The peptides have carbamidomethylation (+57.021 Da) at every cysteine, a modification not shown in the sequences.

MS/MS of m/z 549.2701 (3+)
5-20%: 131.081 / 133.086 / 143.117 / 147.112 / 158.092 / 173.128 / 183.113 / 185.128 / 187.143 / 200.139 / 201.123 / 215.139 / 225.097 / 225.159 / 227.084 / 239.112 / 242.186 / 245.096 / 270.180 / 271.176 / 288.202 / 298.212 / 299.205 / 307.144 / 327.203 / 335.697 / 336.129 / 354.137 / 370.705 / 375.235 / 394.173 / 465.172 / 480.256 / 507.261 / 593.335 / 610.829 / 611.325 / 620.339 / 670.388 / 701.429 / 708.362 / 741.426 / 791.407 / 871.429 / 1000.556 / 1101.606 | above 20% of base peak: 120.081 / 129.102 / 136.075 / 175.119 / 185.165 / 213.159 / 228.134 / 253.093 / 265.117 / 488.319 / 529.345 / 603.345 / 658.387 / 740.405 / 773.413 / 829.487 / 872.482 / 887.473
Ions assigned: 175.119 -> y1 +R; 288.202 -> y2 +L; 375.235 -> y3 +S; 488.319 -> y4 +I; 603.345 -> y5 +D; 740.405 -> y6 +H; 370.705 -> y6²⁺; 887.473 -> y7 +F; 1000.556 -> y8 +I; 1101.606 -> y9 +T; 158.092 -> y1-NH3; 271.176 -> y2-NH3; 610.829 -> y10-H2O²⁺; 611.325 -> y10-NH3²⁺; 265.117 -> a2; 120.081 -> immonium F; 136.075 -> immonium Y
Plausible peptides:
1. YEDHTIFHDISLR: 99%
Mods: none | Calculated monoisotopic mass: 1644.7896 Da | Intensity explained: 35%

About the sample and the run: Organism: Homo sapiens. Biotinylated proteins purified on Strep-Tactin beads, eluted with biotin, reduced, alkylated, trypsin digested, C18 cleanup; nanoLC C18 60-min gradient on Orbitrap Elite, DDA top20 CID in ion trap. Conditions of this sample: strain: Flp-In 293 T-REx; material: cells; genotype: BirA*-GR3KR SUMOylation-deficient glucocorticoid receptor (K277,293,703R), tetracycline-inducible; treatment: dexamethasone; time: 6 h; extract: Strep-Tactin biotin pull-down. Cleaved with trypsin. Precursors were fragmented using HCD; instrument: LTQ Orbitrap Elite.